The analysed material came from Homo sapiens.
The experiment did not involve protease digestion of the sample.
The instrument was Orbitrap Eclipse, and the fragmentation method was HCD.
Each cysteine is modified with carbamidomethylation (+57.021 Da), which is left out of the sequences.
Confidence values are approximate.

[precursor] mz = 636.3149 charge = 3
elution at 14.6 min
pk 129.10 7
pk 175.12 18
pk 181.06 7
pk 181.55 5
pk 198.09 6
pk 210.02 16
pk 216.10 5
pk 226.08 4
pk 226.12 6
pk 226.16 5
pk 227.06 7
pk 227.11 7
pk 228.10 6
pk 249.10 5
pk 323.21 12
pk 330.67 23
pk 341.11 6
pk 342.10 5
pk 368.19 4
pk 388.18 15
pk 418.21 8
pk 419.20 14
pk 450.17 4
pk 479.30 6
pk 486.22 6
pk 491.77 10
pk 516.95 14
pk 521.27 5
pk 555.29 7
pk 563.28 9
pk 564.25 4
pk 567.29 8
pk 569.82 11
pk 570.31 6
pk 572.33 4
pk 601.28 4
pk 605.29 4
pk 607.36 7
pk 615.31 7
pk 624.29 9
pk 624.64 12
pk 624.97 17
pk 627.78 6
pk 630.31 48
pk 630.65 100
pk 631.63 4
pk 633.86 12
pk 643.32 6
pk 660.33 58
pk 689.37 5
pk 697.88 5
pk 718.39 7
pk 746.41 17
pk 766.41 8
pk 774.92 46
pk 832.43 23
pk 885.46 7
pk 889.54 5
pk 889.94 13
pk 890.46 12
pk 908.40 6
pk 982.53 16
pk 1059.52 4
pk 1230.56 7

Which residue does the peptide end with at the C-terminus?
Arginine, symbol R.

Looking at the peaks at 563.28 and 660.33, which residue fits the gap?
The residue matching the gap of 97.05 is proline (P), residue mass 97.05.

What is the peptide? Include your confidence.
QDDGPQQRPPKPGGHHR [0.99]

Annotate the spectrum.
p-NH3(3+): 630.65
y6: 660.33
p-H2O(3+): 630.31
y14(2+): 774.92
y6(2+): 330.67
y15(2+): 832.43
y1: 175.12
y13(2+): 746.41
y9: 982.53
y14(3+): 516.95
y16(2+): 889.94
y11(2+): 633.86
int(PPK): 323.21
y10(2+): 569.82
y9(2+): 491.77
y5: 563.28
y14-NH3(2+): 766.41
y15(3+): 555.29
b11-H2O(2+): 615.31
b3-H2O: 341.11
int(PGGHH): 486.22
int(PQ): 226.12
b3-NH3: 342.10
a2: 216.10
y12(2+): 697.88
y12-NH3(2+): 689.37